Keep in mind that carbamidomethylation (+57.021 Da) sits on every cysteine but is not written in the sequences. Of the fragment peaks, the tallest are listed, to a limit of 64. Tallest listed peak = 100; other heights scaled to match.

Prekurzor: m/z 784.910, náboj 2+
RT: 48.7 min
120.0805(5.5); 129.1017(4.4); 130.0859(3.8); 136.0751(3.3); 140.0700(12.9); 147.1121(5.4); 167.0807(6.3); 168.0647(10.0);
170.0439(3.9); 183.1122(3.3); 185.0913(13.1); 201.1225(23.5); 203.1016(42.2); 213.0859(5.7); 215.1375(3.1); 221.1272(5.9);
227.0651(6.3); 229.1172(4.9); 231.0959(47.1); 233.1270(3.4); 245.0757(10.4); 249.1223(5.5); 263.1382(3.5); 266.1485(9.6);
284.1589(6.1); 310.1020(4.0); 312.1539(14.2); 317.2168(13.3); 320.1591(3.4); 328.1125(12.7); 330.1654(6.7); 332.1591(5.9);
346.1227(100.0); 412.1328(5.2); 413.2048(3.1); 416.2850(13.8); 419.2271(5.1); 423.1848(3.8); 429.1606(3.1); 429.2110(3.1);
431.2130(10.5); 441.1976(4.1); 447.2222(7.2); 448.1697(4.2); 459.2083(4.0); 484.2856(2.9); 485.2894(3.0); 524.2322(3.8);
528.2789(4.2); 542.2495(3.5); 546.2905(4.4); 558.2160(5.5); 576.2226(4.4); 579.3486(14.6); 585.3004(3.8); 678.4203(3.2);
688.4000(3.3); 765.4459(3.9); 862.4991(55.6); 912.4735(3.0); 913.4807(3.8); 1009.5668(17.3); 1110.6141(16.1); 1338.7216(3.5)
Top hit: TEDITFPSVYVGLK, 99%
Formula: C73H113N15O23; Monoisotopic mass: 1567.8134 Da; Share of listed intensity explained: 84%; Protein match: Tripartite motif-containing protein 16 (TRIM16, O95361); Position in protein: 291-304; Residues whose order the peaks leave open: T1-E2, G12-L13
Fragment matches: 120.0805 -> imm. F | 129.1017 -> y1-H2O+ | 130.0859 -> y1-NH3+ | 136.0751 -> imm. Y | 147.1121 -> y1+ | 167.0807 -> internal PS-H2O | 185.0913 -> internal PS | 201.1225 -> internal DI-CO | 203.1016 -> a2+ | 213.0859 -> b2-H2O+ | 215.1375 -> internal IT | 221.1272 -> internal TF-CO | 227.0651 -> internal ED-H2O | 229.1172 -> internal DI | 231.0959 -> b2+ | 245.0757 -> internal ED | 249.1223 -> internal TF | 263.1382 -> internal VY | 266.1485 -> internal PSV-H2O | 284.1589 -> internal PSV | 312.1539 -> internal DIT-H2O | 317.2168 -> y3+ | 320.1591 -> internal YVG | 328.1125 -> b3-H2O+ | 330.1654 -> internal DIT | 332.1591 -> internal FPS | 346.1227 -> b3+ | 416.2850 -> y4+ | 419.2271 -> internal VYVG | 431.2130 -> a4+ | 441.1976 -> b4-H2O+ | 447.2222 -> internal PSVY | 459.2083 -> b4+ | 546.2905 -> internal PSVYV | 579.3486 -> y5+ | 678.4203 -> y6+ | 765.4459 -> y7+ | 862.4991 -> y8+ | 1009.5668 -> y9+ | 1110.6141 -> y10+ | 1338.7216 -> y12+

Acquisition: In terms of species, the sample is from Homo sapiens. Tandem mass spectra were obtained by HCD.